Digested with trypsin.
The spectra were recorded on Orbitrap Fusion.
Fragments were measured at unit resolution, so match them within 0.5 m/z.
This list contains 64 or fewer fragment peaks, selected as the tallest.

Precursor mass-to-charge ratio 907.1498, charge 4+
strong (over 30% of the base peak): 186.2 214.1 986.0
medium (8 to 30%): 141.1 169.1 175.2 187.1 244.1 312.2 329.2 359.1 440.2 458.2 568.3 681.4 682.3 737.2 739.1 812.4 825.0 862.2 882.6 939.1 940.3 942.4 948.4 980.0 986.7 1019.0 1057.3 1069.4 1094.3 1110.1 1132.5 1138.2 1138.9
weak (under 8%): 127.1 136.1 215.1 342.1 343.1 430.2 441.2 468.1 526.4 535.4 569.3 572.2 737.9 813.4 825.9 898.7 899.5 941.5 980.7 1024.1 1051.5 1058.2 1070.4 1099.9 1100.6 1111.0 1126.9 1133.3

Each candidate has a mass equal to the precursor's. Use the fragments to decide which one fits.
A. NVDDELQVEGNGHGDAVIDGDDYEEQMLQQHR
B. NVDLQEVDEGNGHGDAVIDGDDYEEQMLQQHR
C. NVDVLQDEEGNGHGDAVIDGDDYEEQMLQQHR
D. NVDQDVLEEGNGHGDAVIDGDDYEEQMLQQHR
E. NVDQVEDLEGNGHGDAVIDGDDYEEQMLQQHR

D, that is, NVDQDVLEEGNGHGDAVIDGDDYEEQMLQQHR. Count the b and y ions that match: 23 for A, 23 for B, 24 for C, 27 for D and 25 for E.

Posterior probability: 99%
Peaks accounted for: 186.2 a2, 986.0 y26³⁺, 214.1 b2, 681.4 y5, 948.4 y25³⁺, 1138.2 y30³⁺, 1057.3 y28³⁺, 1019.0 y27³⁺, 825.0 y13²⁺, 568.3 y4, 312.2 y2, 440.2 y3, 939.1 y15²⁺, 812.4 y6, 175.2 y1, 862.2 y23³⁺, 882.6 y14²⁺, 329.2 b3, 1110.1 y19²⁺, 739.1 y11²⁺, 682.3 y5 13C, 1069.4 y8, 572.2 b5, 535.4 y8²⁺, 136.1 immonium Y, 1024.1 y17²⁺, 441.2 y3 13C, 569.3 y4 13C, 813.4 y6 13C, 1051.5 y8-H2O, 1070.4 y8 13C